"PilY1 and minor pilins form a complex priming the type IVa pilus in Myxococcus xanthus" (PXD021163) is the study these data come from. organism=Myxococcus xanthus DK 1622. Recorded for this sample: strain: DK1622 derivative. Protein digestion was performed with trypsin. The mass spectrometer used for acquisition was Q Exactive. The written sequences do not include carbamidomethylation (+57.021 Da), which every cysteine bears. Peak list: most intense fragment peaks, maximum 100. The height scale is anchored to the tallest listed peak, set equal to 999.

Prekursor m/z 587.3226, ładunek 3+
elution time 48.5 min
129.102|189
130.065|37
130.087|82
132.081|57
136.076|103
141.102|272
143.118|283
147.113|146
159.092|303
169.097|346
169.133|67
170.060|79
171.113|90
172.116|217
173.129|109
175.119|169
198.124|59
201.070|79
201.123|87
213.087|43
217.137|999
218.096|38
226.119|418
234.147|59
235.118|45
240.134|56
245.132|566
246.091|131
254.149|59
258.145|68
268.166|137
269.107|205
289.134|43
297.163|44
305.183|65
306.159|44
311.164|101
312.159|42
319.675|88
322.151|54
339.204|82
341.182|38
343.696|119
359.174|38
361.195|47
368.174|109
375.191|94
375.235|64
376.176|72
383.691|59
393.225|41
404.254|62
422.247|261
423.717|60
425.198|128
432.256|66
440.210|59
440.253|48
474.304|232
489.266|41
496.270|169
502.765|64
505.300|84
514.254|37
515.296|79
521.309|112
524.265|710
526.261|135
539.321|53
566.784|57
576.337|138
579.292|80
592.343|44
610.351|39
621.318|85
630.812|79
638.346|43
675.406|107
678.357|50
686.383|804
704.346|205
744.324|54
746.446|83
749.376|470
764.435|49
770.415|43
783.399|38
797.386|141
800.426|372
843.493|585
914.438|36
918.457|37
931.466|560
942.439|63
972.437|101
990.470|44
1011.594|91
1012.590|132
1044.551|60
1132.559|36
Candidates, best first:
- MHVGVPQPAPAVATVASK (confidence 99%)
Bond coverage: 16 of 17; Protein's organism: Myxococcus xanthus; Measured neutral mass: 1758.946 Da
Peak identities:
y1-H2O	129.102
y1-NH3	130.087
y1	147.113
y2	234.147
APA internal	240.134
GVP internal	254.149
VAS internal	258.145
PAV internal	268.166
b2	269.107
y3	305.183
b6^2+	311.164
APAV internal	339.204
b3	368.174
b7^2+	375.191
HVGV internal	393.225
y4	404.254
y9^2+	422.247
b8^2+	423.717
b4	425.198
PAVAT internal	440.253
a5	496.270
y5	505.300
b5	524.265
PAVATV internal	539.321
y6	576.337
b6	621.318
y7	675.406
y8	746.446
b7	749.376
y9	843.493
y11	1011.594